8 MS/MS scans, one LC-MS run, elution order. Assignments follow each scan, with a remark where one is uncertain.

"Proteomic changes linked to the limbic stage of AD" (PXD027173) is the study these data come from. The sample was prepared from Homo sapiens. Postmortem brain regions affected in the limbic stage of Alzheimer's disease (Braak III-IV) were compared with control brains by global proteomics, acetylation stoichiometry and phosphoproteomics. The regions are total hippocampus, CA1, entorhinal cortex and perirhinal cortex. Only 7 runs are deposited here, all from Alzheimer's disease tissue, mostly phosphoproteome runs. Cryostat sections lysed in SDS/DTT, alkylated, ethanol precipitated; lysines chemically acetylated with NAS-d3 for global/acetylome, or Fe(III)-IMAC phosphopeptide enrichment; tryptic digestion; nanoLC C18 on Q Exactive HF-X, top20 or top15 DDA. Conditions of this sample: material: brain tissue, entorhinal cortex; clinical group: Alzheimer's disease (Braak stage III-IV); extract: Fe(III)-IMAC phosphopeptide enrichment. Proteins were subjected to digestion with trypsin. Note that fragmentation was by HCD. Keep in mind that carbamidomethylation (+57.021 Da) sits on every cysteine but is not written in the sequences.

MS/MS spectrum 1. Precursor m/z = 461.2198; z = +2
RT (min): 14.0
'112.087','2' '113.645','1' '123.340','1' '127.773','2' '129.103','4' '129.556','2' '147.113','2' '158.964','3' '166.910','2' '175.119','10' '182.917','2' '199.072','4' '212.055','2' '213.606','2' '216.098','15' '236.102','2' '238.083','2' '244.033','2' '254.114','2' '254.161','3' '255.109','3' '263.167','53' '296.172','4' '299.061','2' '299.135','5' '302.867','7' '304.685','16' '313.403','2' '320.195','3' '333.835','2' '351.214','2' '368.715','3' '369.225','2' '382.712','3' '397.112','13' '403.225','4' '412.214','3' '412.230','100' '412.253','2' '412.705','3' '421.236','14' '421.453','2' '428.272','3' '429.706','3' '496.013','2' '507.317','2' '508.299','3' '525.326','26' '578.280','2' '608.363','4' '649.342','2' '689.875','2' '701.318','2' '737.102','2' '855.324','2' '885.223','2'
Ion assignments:
parent-H3PO4++: 412.230
y4++: 263.167
y4: 525.326
y5-H3PO4++: 304.685
b2: 216.098
b3: 397.112
y1: 175.119
b3-H3PO4: 299.135
y5-H3PO4: 608.363
b2-NH3: 199.072
y3: 428.272
y4-NH3: 508.299
PR internal: 254.161
y6-H3PO4++: 368.715
PPR internal: 351.214
b6-H3PO4: 649.342
immonium R-NH3: 112.087
y4-H2O: 507.317
Match: SQT[Phospho]PPRR
How sure: probable

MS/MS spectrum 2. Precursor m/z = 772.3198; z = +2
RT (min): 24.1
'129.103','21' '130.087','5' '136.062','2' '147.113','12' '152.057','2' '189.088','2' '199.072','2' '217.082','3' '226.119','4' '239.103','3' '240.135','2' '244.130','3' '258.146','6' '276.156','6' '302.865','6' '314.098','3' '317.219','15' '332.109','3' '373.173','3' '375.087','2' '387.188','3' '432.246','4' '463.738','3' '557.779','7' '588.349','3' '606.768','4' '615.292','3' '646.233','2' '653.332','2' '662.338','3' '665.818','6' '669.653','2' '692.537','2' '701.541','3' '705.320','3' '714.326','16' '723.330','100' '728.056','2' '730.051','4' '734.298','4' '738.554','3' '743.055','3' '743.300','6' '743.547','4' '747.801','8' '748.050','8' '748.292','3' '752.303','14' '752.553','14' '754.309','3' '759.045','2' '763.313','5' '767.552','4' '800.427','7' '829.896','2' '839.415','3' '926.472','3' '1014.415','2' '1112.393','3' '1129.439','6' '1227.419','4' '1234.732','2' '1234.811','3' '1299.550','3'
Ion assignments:
parent-H3PO4++: 723.330
y1-H2O: 129.103
y3: 317.219
y1: 147.113
y11-H3PO4++: 557.779
y7: 800.427
b11-H3PO4: 1129.439
y13-H3PO4++: 665.818
parent-H2O++: 763.313
y1-NH3: 130.087
y4: 432.246
b11: 1227.419
y11++: 606.768
y12-H3PO4++: 615.292
b2: 217.082
y5: 588.349
b10: 1112.393
y9-H3PO4: 926.472
b3-H2O: 314.098
y9-H3PO4++: 463.738
b3: 332.109
b13-H3PO4: 1299.550
a2: 189.088
b2-H2O: 199.072
b7-H3PO4: 646.233
b10-H3PO4: 1014.415
Match: DTDSTGS[Phospho]PDRDGIK
How sure: probable

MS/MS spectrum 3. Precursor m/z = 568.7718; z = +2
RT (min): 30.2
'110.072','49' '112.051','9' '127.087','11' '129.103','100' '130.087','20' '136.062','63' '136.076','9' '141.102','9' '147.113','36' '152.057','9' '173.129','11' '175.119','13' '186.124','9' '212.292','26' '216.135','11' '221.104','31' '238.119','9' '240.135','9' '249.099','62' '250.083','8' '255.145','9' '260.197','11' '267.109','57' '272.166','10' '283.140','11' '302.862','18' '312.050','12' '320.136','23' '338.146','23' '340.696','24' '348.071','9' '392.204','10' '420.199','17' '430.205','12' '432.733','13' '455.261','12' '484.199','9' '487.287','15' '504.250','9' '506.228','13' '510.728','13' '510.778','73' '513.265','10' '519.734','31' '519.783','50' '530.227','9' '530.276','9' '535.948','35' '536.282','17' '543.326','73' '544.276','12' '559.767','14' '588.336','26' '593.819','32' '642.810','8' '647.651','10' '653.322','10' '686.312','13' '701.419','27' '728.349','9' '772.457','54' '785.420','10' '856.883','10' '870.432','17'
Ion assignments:
y1-H2O: 129.103
b2-H2O: 249.099
b2: 267.109
y8-H3PO4: 772.457
parent-H3PO4++: 519.783
immonium H: 110.072
y1: 147.113
y7-H3PO4: 701.419
y6-H3PO4: 588.336
b3-H2O: 320.136
b3: 338.146
y1-NH3: 130.087
y8: 870.432
y5-H3PO4: 487.287
parent-H2O++: 559.767
y6: 686.312
y9-H3PO4++: 455.261
y2: 260.197
y9++: 504.250
Match: EHALTS[Phospho]GTIK
How sure: uncertain
Next best: EHALTSGT[Phospho]IK (outside chance); EHALT[Phospho]SGTIK (outside chance)

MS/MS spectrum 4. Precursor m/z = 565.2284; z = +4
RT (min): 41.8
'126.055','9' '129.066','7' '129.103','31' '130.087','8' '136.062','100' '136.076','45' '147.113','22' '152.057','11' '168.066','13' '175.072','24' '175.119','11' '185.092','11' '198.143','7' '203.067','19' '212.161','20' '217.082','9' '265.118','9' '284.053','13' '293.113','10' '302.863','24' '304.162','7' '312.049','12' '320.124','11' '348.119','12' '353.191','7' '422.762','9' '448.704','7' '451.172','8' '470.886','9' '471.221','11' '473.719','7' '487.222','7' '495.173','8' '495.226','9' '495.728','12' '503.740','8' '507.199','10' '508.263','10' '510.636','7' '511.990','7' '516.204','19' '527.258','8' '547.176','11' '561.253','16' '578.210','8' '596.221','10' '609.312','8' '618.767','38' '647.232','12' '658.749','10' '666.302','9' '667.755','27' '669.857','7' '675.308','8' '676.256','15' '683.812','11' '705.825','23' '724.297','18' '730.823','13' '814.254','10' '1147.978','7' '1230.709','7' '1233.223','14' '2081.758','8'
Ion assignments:
immonium Y: 136.076
y11-H3PO4++: 618.767
y1-H2O: 129.103
y11++: 667.755
a2: 175.072
y1: 147.113
b2: 203.067
y12++: 724.297
y10-H3PO4++: 561.253
b3-H2O: 348.119
y11-H2O++: 658.749
y4: 508.263
b5: 596.221
y5: 609.312
y9-H3PO4++: 503.740
y1-NH3: 130.087
y12-H3PO4++: 675.308
b4: 495.173
b5-H2O: 578.210
y3-H2O: 353.191
Match: DSYETSQLDDQS[Phospho]AETHSHK
How sure: probable

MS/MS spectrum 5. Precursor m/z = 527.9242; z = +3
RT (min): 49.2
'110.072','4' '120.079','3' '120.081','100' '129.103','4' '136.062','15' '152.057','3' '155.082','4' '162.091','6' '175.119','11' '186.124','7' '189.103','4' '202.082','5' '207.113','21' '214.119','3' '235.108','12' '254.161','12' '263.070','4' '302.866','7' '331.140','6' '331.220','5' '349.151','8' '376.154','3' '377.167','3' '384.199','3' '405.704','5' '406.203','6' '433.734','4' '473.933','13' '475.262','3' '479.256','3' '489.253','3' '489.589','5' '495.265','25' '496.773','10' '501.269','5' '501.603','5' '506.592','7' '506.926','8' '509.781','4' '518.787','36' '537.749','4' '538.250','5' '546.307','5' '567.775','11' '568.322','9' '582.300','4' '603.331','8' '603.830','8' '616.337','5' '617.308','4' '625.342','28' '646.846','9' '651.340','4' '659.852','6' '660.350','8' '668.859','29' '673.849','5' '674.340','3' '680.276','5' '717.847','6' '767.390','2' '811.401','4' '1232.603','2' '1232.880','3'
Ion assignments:
immonium F: 120.081
y9-H3PO4++: 518.787
y12-H3PO4++: 668.859
y11-H3PO4++: 625.342
parent-H3PO4+++: 495.265
a2: 207.113
b2: 235.108
y9++: 567.775
y1: 175.119
y10-H3PO4++: 568.322
b3: 349.151
NV-CO internal: 186.124
b3-H2O: 331.140
y12++: 717.847
y2: 331.220
SN internal: 202.082
y10++: 617.308
y7-H3PO4++: 433.734
immonium H: 110.072
NV internal: 214.119
y6-H3PO4++: 384.199
y6-H3PO4: 767.390
Match: FSNVGLVHTS[Phospho]ERR
How sure: uncertain
Next best: FSNVGLVHT[Phospho]SERR (uncertain)

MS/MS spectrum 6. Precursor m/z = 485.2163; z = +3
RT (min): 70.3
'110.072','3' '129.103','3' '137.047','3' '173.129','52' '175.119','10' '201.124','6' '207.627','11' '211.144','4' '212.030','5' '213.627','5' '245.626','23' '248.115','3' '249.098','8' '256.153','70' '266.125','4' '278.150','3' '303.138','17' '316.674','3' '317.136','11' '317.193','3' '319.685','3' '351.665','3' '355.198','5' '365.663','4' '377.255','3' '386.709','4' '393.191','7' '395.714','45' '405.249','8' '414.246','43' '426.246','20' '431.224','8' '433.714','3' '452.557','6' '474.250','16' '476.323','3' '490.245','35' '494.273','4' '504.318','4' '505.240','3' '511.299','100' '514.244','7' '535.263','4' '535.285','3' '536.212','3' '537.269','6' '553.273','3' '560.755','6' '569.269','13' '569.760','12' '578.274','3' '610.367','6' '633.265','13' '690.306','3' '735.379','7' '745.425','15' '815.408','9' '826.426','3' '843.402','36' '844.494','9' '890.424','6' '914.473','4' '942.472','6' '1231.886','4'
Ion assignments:
a2: 173.129
y4: 490.245
y4++: 245.626
y4-CH4SO: 426.246
y1: 175.119
b7-H3PO4: 735.379
y3: 393.191
y9-H3PO4++: 514.244
b2: 201.124
y8-H3PO4: 890.424
parent-H3PO4+++: 452.557
y4-CH4SO++: 213.627
b5-H2O: 535.263
b8-H3PO4++: 433.714
y10-H3PO4++: 578.274
immonium H: 110.072
y6-H3PO4: 690.306
b5: 553.273
Match: SIQHSIS[Phospho]MPAM[Oxidation]R
How sure: probable

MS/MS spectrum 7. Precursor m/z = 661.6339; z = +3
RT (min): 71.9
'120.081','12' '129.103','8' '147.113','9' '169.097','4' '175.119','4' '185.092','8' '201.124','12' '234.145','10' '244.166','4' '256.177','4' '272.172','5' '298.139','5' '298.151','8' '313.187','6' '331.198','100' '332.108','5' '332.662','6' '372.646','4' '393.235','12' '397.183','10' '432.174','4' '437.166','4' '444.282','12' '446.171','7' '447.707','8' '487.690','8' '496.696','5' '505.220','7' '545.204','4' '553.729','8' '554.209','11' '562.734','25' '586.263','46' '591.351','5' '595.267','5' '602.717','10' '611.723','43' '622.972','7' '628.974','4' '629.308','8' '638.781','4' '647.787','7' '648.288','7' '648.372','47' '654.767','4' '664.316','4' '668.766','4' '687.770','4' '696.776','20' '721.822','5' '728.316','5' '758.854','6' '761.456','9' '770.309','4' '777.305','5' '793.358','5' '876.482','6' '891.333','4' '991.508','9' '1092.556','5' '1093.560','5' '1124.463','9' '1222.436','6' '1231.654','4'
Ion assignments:
y3: 331.198
y6: 648.372
b10++: 611.723
b10-H3PO4++: 562.734
b12++: 696.776
b3: 393.235
b2-NH3++: 120.081
y4: 444.282
b9++: 554.209
y2: 234.145
b7-H3PO4++: 397.183
b10-H2O++: 602.717
y1: 147.113
y9: 991.508
y7: 761.456
b10-H3PO4: 1124.463
b5++: 298.151
PS internal: 185.092
parent-H3PO4+++ isotope: 629.308
b8-H3PO4++: 447.707
y1-H2O: 129.103
b8-H2O++: 487.690
b9-H3PO4++: 505.220
b7++: 446.171
b12-H3PO4++ isotope: 648.288
b12-H3PO4++: 647.787
y8: 876.482
b6-H3PO4++: 332.662
y3-H2O: 313.187
b10: 1222.436
b7-H3PO4: 793.358
y10 isotope: 1093.560
y5: 591.351
TDD internal: 332.108
y10: 1092.556
b8++: 496.696
b6-H2O++: 372.646
b2: 256.177
b7-H2O++: 437.166
b6-H3PO4: 664.316
b12-H2O++: 687.770
b9-H2O++: 545.204
b13++: 770.309
b7: 891.333
parent-H3PO4+++: 628.974
Match: RVHSDS[Phospho]ETDDIGFIPSK
How sure: probable
Next best: RVHS[Phospho]DSETDDIGFIPSK (outside chance)

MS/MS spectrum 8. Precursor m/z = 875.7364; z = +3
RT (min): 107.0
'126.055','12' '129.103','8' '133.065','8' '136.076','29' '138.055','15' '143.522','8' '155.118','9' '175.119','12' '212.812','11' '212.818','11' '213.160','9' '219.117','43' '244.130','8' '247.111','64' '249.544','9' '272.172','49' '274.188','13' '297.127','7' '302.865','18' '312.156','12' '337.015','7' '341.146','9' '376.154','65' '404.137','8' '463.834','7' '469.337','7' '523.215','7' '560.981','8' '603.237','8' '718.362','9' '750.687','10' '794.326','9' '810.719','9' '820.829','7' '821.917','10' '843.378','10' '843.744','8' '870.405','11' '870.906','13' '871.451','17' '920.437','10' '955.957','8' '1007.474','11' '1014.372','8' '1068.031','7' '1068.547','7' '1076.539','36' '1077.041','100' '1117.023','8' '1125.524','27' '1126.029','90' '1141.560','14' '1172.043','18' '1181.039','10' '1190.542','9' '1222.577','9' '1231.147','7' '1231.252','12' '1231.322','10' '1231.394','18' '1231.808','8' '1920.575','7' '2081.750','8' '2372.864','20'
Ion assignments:
b3: 376.154
b2: 247.111
y2: 272.172
a2: 219.117
y19-H3PO4++: 1076.539
immonium Y: 136.076
y19++: 1125.524
y14++ isotope: 870.906
y1: 175.119
b3-CH4SO: 312.156
y14++: 870.405
y20-H2O++: 1181.039
y19+++: 750.687
PEN internal: 341.146
y19-NH3++: 1117.023
Match: M[Oxidation]VEPENAVTITPLRPEDDYS[Phospho]PR
How sure: uncertain
Next best: M[Oxidation]VEPENAVTIT[Phospho]PLRPEDDYSPR (outside chance)